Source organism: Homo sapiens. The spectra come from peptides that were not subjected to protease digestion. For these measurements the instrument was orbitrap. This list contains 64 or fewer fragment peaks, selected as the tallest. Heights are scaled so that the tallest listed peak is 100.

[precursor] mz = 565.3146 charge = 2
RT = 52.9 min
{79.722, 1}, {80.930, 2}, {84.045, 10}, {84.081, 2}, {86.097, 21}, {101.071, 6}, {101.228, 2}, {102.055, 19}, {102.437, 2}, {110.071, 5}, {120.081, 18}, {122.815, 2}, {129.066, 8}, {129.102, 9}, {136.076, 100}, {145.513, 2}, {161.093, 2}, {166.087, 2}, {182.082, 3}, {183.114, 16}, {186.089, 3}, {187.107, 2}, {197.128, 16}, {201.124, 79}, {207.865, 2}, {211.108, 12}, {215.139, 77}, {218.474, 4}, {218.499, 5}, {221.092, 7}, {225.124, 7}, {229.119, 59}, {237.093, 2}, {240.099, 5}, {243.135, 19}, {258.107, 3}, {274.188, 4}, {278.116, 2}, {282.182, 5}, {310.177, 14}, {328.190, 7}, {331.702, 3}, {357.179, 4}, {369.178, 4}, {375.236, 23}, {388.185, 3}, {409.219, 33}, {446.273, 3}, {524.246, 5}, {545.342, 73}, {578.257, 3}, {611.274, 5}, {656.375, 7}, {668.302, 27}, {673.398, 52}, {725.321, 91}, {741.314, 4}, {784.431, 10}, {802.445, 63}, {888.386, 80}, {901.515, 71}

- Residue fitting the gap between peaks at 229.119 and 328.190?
  The two peaks differ by 99.071; this matches valine (V), residue mass 99.068.

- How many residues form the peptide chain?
  Residue count: 10.

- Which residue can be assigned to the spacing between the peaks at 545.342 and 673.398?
  Taking the difference yields 128.056, in agreement with glutamine (Q), residue mass 128.059.

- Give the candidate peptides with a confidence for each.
    EVVEQGITRV 0.99

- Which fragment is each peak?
  84.05 imm E-H2O
86.10 imm L/I
101.07 imm Q
102.06 a1
186.09 internal QG
197.13 internal IT-H2O
201.12 a2
211.11 b2-H2O
215.14 internal IT
229.12 b2
240.10 internal EQ-H2O
258.11 internal EQ
274.19 y2
310.18 b3-H2O
328.19 b3
357.18 internal VEQ
375.24 y3
545.34 y5
656.38 y6-NH3
673.40 y6
784.43 y7-H2O
802.45 y7
901.52 y8

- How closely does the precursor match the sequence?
  m/z (calc) = 565.3142; error = +0.7 ppm.

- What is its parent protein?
  Small ribosomal subunit protein mS29 (DAP3, P51398), residues 224 to 233.

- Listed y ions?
  y2, y3, y5, y6, y7 and y8.